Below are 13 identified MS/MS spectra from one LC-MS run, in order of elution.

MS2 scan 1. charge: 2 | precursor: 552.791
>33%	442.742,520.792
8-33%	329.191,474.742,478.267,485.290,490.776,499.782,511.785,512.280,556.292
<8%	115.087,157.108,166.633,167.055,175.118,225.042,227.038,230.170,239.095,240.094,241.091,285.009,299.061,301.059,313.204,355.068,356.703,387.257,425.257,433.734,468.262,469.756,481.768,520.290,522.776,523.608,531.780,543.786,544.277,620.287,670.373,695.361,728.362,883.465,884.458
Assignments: y1-H2O = 157.11, y1 = 175.12, cleaved tag = 230.17, y3 = 329.19, y4-NH3 = 468.26, y4 = 485.29, parent-CH4SO^2 = 520.79, parent-H2O^2 = 543.79, parent-NH3^2 = 544.28, b3-CH4SO = 556.29, b3 = 620.29
Assignment: [+229.1629]-M[+15.9949]QDRPGR
Conf.: 90%
Theoretical neutral mass: 1103.5709 Da | Explained intensity: 45% | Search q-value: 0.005 | Protein match: 1-deoxy-D-xylulose-5-phosphate synthase (dxs, A0A3T1CF53)

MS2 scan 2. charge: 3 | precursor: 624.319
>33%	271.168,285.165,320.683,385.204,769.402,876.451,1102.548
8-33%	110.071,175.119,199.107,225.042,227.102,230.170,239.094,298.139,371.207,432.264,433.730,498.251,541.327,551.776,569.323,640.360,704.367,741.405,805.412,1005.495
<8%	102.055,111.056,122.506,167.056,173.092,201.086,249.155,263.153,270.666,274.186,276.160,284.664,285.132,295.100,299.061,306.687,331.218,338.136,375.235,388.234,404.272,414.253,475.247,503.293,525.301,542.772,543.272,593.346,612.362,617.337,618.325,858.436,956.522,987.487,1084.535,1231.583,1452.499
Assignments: E immonium = 102.06, H immonium = 110.07, int AT = 173.09, y1 = 175.12, int EP-CO = 199.11, int AE = 201.09, int EP = 227.10, cleaved tag = 230.17, y2 = 274.19, b3-H2O^2 = 276.16, b3^2 = 285.17, int AEP = 298.14, b4^2 = 320.68, b1 = 331.22, y3 = 375.24, b5^2 = 385.20, a2 = 404.27, b2-H2O = 414.25, b2 = 432.26, b6^2 = 433.73, b7^2 = 498.25, y4 = 503.29, a3 = 541.33, y10-H2O^2 = 542.77, y10-H2O^2 isotope = 543.27, y10^2 = 551.78, b3 = 569.32, a4 = 612.36, y5 = 617.34, b4 = 640.36, y6 = 704.37, a5 = 741.41, b5 = 769.40, y7 = 805.41, y8-H2O = 858.44, y8 = 876.45, y9-H2O = 987.49, y9 = 1005.50, y10-H2O = 1084.54, y10 = 1102.55, y11 = 1231.58
Assignment: [+229.1629]-TTHAEPEATSNQTVR
Conf.: 99%
Theoretical neutral mass: 1869.9384 Da | Explained intensity: 83% | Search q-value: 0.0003 | Protein match: SufD family Fe-S cluster assembly protein (D0Y83_03200, A0A5P6N8S3)

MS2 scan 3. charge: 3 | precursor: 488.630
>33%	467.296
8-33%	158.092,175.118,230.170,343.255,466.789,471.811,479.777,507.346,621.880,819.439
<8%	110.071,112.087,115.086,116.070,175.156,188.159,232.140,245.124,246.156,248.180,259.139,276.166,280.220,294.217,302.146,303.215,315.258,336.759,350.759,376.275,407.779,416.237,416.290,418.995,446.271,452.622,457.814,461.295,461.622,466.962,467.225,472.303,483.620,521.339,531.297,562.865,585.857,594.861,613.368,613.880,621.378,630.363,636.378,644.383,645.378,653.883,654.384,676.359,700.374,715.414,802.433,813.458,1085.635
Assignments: R-NH3 immonium = 112.09, y1-NH3 = 158.09, y1 = 175.12, cleaved tag = 230.17, y2-NH3 = 259.14, y2 = 276.17, b1^2 = 294.22, b2^2 = 350.76, b3^2 = 407.78, parent-CH4SO^3 = 467.30, b4^2 = 471.81, b5^2 = 521.34, b6-H2O^2 = 585.86, b6^2 = 594.86, b7-H2O^2 = 636.38, y6-CH4SO = 700.37, y7-CH4SO = 813.46
Assignment: [+229.1629]-K[+229.1629]INQVM[+15.9949]TR
Conf.: 99%
Theoretical neutral mass: 1462.8696 Da | Explained intensity: 47% | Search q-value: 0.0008 | Protein match: General secretion pathway protein (D0Y83_11605, A0A3T1CJ40)

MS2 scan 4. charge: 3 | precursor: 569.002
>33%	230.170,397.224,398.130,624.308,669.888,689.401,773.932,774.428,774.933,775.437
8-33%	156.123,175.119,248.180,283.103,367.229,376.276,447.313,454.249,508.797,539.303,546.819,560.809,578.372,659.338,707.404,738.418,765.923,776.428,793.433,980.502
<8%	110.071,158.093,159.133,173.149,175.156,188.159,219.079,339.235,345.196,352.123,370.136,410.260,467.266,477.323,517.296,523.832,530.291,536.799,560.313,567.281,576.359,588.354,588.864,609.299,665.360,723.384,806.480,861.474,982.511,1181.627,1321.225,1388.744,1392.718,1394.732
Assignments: H immonium = 110.07, cleaved tag = 230.17, a1 = 339.24, b1 = 367.23, y1 = 376.28, b4^2 = 508.80, y5^2 = 523.83, b2 = 530.29, y6^2 = 588.35, b3 = 659.34, b7^2 = 665.36, y7^2 = 669.89, y4 = 689.40
Assignment: [+229.1629]-HYEK[+229.1629]PSEK[+229.1629]
Conf.: 95%
Theoretical neutral mass: 1703.9815 Da | Explained intensity: 26% | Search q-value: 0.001 | Protein match: Small ribosomal subunit protein bS21 (rpsU, A0A222EX85)

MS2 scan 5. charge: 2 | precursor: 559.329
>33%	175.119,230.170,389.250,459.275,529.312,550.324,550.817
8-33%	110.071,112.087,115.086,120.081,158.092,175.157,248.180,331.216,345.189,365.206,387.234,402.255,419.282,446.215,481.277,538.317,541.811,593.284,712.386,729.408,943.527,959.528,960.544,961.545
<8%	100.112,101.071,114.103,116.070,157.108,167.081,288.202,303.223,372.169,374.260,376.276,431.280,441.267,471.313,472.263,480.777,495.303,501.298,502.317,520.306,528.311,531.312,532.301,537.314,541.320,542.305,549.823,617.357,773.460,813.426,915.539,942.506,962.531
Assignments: R-NH3 immonium = 112.09, y1-H2O = 157.11, y1-NH3 = 158.09, y1 = 175.12, cleaved tag = 230.17, y2 = 288.20, b4^2 = 365.21, y6^2 = 387.23, y3 = 389.25, b2 = 501.30, parent-H2O^2 = 550.32, parent-NH3^2 = 550.82, y5 = 617.36, b4-NH3 = 712.39, b4 = 729.41, y6 = 773.46, b5-NH3 = 813.43, a6 = 915.54, b6 = 943.53
Assignment: [+229.1629]-DRLDTLR
Conf.: 98%
Theoretical neutral mass: 1116.6454 Da | Explained intensity: 48% | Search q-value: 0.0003 | Protein match: Chaperone protein ClpB (clpB, A0A5P6NAN9)

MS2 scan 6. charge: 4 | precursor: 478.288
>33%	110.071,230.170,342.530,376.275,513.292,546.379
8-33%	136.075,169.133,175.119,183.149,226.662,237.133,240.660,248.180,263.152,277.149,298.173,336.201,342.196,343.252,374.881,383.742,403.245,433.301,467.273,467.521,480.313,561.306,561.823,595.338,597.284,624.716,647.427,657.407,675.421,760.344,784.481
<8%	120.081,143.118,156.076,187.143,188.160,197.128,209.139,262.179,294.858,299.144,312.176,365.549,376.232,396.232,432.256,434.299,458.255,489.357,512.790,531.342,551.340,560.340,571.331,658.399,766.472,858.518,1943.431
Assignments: H immonium = 110.07, cleaved tag = 230.17, b2^2 = 240.66, b3^2 = 298.17, int VVH = 336.20, b1 = 343.25, y1 = 376.28, y5-H2O^2 = 383.74, b5^2 = 396.23, y2 = 433.30, b2 = 480.31, y3 = 546.38, y8-H2O^2 = 551.34, y8^2 = 560.34, b3 = 595.34, y4 = 647.43, y10^2 = 658.40, y5-H2O = 766.47, y5 = 784.48
Assignment: [+229.1629]-LHDPVVHVHTLGK[+229.1629]
Conf.: 99%
Theoretical neutral mass: 1909.1303 Da | Explained intensity: 44% | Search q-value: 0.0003

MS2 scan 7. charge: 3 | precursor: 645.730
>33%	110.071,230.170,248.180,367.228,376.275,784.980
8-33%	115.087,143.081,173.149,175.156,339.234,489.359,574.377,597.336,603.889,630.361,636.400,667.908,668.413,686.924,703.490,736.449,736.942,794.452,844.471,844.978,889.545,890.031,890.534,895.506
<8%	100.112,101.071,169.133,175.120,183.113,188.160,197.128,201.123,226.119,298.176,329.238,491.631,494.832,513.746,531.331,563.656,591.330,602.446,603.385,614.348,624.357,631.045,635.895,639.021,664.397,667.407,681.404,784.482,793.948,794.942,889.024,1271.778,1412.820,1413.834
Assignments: H immonium = 110.07, cleaved tag = 230.17, int PVT = 298.18, a1 = 339.23, b1 = 367.23, y1 = 376.28, y5^2 = 494.83, y3 = 574.38, y7^2 = 636.40, b4 = 664.40, b8^2 = 681.40, y8^2 = 686.92, y9^2 = 736.45, y10^2 = 784.98, y7 = 1271.78
Assignment: [+229.1629]-HPVTPWGK[+229.1629]PTK[+229.1629]
Conf.: 99%
Theoretical neutral mass: 1934.1710 Da | Explained intensity: 48% | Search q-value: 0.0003 | Protein match: Large ribosomal subunit protein uL2 (rplB, A0A222ETR6)

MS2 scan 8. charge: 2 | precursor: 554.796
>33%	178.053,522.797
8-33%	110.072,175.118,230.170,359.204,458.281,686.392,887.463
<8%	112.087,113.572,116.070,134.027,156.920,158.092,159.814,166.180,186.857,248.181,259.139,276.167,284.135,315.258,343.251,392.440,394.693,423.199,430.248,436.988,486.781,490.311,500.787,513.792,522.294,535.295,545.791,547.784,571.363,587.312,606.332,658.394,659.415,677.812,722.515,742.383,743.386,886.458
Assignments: R-NH3 immonium = 112.09, y1-NH3 = 158.09, y1 = 175.12, cleaved tag = 230.17, y2-NH3 = 259.14, y2 = 276.17, a1 = 315.26, b1 = 343.25, y3-CH4SO = 359.20, y3 = 423.20, b2 = 458.28, parent-CH4SO^2 = 522.80, parent-H2O^2 = 545.79, b3 = 571.36, y5-CH4SO = 587.31, a4 = 658.39, b4 = 686.39
Assignment: [+229.1629]-IDIDM[+15.9949]TR
Conf.: 99%
Theoretical neutral mass: 1107.5797 Da | Explained intensity: 62% | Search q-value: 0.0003

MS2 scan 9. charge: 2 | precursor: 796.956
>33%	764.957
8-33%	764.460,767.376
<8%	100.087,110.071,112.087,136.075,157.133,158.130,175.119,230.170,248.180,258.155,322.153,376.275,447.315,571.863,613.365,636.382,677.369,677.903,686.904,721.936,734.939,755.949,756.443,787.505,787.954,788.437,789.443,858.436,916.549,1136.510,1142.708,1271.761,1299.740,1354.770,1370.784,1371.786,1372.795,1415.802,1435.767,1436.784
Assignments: R-NH3 immonium = 112.09, y1 = 175.12, cleaved tag = 230.17, y2-CH4SO = 258.16, y2 = 322.15, b6^2 = 571.86, y5-CH4SO = 613.37, b7^2 = 636.38, y5 = 677.37, parent-CH4SO^2 = 764.96, b3 = 787.51, parent-H2O^2 = 787.95, parent-NH3^2 = 788.44, b4 = 916.55, b6 = 1142.71, b7 = 1271.76
Assignment: [+229.1629]-AK[+229.1629]EELLEM[+15.9949]R
Conf.: 90%
Theoretical neutral mass: 1591.9009 Da | Explained intensity: 67% | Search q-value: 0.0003 | Protein match: Translation initiation factor IF-1 (infA, A0A222EWK8)

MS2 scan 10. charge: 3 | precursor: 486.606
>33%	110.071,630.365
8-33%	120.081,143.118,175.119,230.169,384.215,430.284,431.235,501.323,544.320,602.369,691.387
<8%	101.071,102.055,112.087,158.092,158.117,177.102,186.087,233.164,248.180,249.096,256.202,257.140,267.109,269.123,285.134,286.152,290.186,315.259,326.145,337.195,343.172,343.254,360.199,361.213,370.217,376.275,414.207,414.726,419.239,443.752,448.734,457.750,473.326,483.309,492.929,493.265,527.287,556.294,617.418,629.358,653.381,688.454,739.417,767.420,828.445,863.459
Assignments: Q immonium = 101.07, E immonium = 102.06, H immonium = 110.07, R-NH3 immonium = 112.09, F immonium = 120.08, y1-NH3 = 158.09, y1 = 175.12, int GQ = 186.09, cleaved tag = 230.17, int EH-H2O = 249.10, int HF-CO = 257.14, int EH = 267.11, int HF = 285.13, y2-NH3 = 286.15, a1 = 315.26, y3-NH3 = 343.17, b1 = 343.25, y3 = 360.20, b5^2 = 384.22, y4-NH3 = 414.21, y7^2 = 414.73, b2 = 430.28, y4 = 431.24, b6^2 = 457.75, a3 = 473.33, b3-H2O = 483.31, b3 = 501.32, y5-NH3 = 527.29, y5 = 544.32, a4 = 602.37, b4 = 630.37, y6 = 691.39, b5 = 767.42, y7 = 828.45
Assignment: [+229.1629]-ISAEHFIAGQR
Conf.: 99%
Theoretical neutral mass: 1456.7990 Da | Explained intensity: 85% | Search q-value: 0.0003 | Protein match: Large ribosomal subunit protein uL3 (rplC, A0A5P6NDM3)

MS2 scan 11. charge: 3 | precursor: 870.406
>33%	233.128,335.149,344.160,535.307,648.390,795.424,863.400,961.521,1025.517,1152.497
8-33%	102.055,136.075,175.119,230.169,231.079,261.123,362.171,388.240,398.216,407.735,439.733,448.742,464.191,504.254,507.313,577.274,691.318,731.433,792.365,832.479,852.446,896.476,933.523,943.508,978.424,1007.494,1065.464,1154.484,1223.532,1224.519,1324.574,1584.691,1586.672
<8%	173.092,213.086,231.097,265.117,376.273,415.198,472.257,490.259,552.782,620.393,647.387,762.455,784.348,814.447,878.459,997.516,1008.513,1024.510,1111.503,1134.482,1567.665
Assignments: E immonium = 102.06, Y immonium = 136.08, int TA = 173.09, y1 = 175.12, int TE-H2O = 213.09, cleaved tag = 230.17, int TE = 231.10, int PY-CO = 233.13, int PY = 261.12, int YT = 265.12, y2 = 335.15, int LM[+15.9949]T = 362.17, b2 = 388.24, y3 = 464.19, a3 = 507.31, b3 = 535.31, y4 = 577.27, a4 = 620.39, b4 = 648.39, y5 = 691.32, y6 = 792.37, b5 = 795.42, b6-CH4SO = 832.48, y7 = 863.40, b6-H2O = 878.46, b6 = 896.48, b7-CH4SO = 961.52, y8 = 978.42, a7 = 997.52, b7-H2O = 1007.49, b7 = 1025.52, y9 = 1065.46, y19^2 = 1111.50, y10-H2O = 1134.48, y10 = 1152.50, y11 = 1223.53, y12 = 1324.57, y14-NH3 = 1567.67, y14 = 1584.69
Assignment: [+229.1629]-SAFLM[+15.9949]TEPYTASSDATNIEC[+57.0215]R
Conf.: 99%
Theoretical neutral mass: 2608.1988 Da | Explained intensity: 78% | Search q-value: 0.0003

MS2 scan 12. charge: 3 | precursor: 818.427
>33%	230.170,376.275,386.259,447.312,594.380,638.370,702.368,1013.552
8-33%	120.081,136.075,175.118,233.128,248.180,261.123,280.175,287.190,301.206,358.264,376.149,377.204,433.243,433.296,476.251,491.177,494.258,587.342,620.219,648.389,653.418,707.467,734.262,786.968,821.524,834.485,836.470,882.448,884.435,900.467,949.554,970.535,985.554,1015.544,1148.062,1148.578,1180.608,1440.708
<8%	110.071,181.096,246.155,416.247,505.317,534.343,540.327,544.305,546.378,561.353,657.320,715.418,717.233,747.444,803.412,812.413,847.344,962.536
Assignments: F immonium = 120.08, Y immonium = 136.08, cleaved tag = 230.17, int PY-CO = 233.13, int PY = 261.12, y1-H2O = 358.26, int PYD = 376.15, y1 = 376.28, b1 = 377.20, y2 = 447.31, int PYDD = 491.18, b3 = 587.34, y3 = 594.38, int PYDDE = 620.22, b4-CH4SO = 638.37, b4 = 702.37, y4 = 707.47, int PYDDEN = 734.26, b6-CH4SO = 836.47, b6 = 900.47, b7-CH4SO = 949.55, a7 = 985.55, b7 = 1013.55, y8 = 1180.61, y10 = 1440.71
Assignment: [+229.1629]-M[+15.9949]PIDPTLPYDDENIFAK[+229.1629]
Conf.: 99%
Theoretical neutral mass: 2452.2602 Da | Explained intensity: 63% | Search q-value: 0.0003 | Protein match: Histidine triad nucleotide-binding protein (D0Y83_00420, A0A3T1CE03)

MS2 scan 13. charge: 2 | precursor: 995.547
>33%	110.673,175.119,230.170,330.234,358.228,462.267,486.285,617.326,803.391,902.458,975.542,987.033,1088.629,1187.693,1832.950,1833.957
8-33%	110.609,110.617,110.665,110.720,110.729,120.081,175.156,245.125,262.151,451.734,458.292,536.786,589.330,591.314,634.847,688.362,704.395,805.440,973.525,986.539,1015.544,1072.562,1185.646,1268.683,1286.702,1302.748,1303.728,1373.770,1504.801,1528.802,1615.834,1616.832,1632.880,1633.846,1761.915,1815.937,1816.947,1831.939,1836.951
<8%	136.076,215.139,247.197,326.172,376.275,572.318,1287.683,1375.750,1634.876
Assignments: y1 = 175.12, int LT = 215.14, cleaved tag = 230.17, y2-NH3 = 245.13, y2 = 262.15, a1 = 330.23, b1 = 358.23, a2 = 458.29, y4 = 462.27, b2 = 486.29, a3 = 589.33, y5 = 591.31, b3 = 617.33, b4 = 688.36, y6 = 704.40, b5 = 803.39, y7 = 805.44, b6 = 902.46, y9 = 975.54, parent-H2O^2 = 986.54, parent-NH3^2 = 987.03, b7 = 1015.54, b8 = 1072.56, y10 = 1088.63, b9 = 1185.65, y11 = 1187.69, b10-H2O = 1268.68, b10 = 1286.70, y13 = 1373.77, y14 = 1504.80, y15-NH3 = 1615.83, y15-NH3 isotope = 1616.83
Assignment: [+229.1629]-QQMADVLGLTIETVSR
Conf.: 99%
Theoretical neutral mass: 1989.0768 Da | Explained intensity: 69% | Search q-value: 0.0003

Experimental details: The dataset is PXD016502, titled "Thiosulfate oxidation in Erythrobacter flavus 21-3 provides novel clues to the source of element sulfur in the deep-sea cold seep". The material is from Qipengyuania flava. Cells lysed in 8 M urea with sonication, reduced, alkylated and digested with trypsin; TMT labelled; high-pH reversed-phase fractionation into 18 fractions; nanoLC-MS/MS on a Q Exactive Plus with an EASY-nLC 1000. Conditions of this sample: strain: 21-3; genome: CP032228; material: cells; genotype: wild type; medium: 2216E marine broth in artificial seawater. Enzymatic digestion was performed using trypsin. Acquisition: HCD on Q Exactive Plus.